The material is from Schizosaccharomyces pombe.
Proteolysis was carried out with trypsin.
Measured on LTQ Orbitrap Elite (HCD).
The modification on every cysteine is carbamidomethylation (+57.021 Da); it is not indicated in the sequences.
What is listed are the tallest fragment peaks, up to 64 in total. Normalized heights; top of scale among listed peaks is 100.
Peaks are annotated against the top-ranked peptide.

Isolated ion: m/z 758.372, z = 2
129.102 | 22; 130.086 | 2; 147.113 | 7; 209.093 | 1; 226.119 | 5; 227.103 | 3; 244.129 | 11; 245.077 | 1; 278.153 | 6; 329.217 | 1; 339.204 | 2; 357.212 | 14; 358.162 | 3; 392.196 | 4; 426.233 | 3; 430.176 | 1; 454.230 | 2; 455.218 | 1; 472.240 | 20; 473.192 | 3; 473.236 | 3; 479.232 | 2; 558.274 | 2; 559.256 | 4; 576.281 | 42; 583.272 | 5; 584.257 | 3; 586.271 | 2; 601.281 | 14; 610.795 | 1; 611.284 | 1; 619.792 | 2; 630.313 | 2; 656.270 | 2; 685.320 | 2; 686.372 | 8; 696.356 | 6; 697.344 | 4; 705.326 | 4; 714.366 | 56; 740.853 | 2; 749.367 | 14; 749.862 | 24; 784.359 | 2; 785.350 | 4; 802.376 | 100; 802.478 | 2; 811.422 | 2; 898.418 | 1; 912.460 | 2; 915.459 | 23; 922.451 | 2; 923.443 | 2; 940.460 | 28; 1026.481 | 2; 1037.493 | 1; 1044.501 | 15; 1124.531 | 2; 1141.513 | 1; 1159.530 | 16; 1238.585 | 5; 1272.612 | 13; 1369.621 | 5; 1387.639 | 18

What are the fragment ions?
147.113 y1, 278.153 y2, 392.196 y3, 479.232 y4, 576.281 y5, 705.326 y6, 802.376 y7, 915.459 y8, 1044.501 y9, 1159.530 y10, 1272.612 y11, 1387.639 y12, 244.129 b2, 357.212 b3, 472.240 b4, 601.281 b5, 714.366 b6, 811.422 b7, 940.460 b8, 1238.585 b11, 619.792 b11^2, 1369.621 b12, 685.320 b12^2, 129.102 y1-H2O, 130.086 y1-NH3, 558.274 y5-H2O, 559.256 y5-NH3, 784.359 y7-H2O, 785.350 y7-NH3, 1141.513 y10-H2O, 226.119 b2-H2O, 227.103 b2-NH3, 339.204 b3-H2O, 454.230 b4-H2O, 455.218 b4-NH3, 583.272 b5-H2O, 584.257 b5-NH3, 696.356 b6-H2O, 697.344 b6-NH3, 922.451 b8-H2O, 923.443 b8-NH3, 610.795 b11-H2O^2, 611.284 b11-NH3^2, 329.217 a3, 686.372 a6, 749.367 prec-H2O^2, 749.862 prec-NH3^2, 245.077 int. DE, 358.162 int. IDE, 430.176 int. PSNM, 656.270 int. PEPSNM

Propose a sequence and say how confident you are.
KDIDELPEPSNMK
Confidence in the match: almost certain